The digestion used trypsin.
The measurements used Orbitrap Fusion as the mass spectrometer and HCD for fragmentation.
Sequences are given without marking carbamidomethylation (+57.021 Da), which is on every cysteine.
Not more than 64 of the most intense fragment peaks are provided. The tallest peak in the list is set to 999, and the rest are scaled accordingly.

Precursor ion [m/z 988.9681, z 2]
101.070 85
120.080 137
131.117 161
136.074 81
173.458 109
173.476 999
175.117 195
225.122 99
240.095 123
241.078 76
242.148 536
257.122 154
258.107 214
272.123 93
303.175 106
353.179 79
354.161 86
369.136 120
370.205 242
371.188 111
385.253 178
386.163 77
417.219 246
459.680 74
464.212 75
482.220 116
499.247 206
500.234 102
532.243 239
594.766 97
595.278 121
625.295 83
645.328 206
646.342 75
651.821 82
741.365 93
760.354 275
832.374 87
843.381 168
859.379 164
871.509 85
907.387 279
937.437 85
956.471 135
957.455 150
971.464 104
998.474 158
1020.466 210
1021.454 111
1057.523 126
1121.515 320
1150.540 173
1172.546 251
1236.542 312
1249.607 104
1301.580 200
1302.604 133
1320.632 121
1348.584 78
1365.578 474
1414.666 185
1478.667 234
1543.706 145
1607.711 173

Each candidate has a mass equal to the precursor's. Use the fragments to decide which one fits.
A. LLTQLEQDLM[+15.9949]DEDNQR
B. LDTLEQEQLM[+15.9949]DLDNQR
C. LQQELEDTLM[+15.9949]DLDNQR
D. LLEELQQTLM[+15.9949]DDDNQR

C, namely LQQELEDTLM[+15.9949]DLDNQR. How many b and y ions match? 4 for A, 9 for B, 18 for C and 4 for D.

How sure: 0.99
Fragment assignments:
101.070 Imm-Q
175.117 y1
225.122 b2-NH3
240.095 int(QE-H2O)
242.148 b2
257.122 int(QQ)
258.107 int(QE)
303.175 y2
353.179 b3-NH3
370.205 b3
371.188 int(QEL)
386.163 int(QQE)
417.219 y3
482.220 b4-NH3
499.247 b4
500.234 int(QELE)
532.243 y4
645.328 y5
741.365 b6
760.354 y6
859.379 y14-H2O(2+)
907.387 y7
956.471 y8-CH4SO
957.455 b8
1020.466 y8
1057.523 y9-CH4SO
1121.515 y9
1172.546 y10-CH4SO
1236.542 y10
1301.580 y11-CH4SO
1365.578 y11
1414.666 y12-CH4SO
1478.667 y12
1543.706 y13-CH4SO
1607.711 y13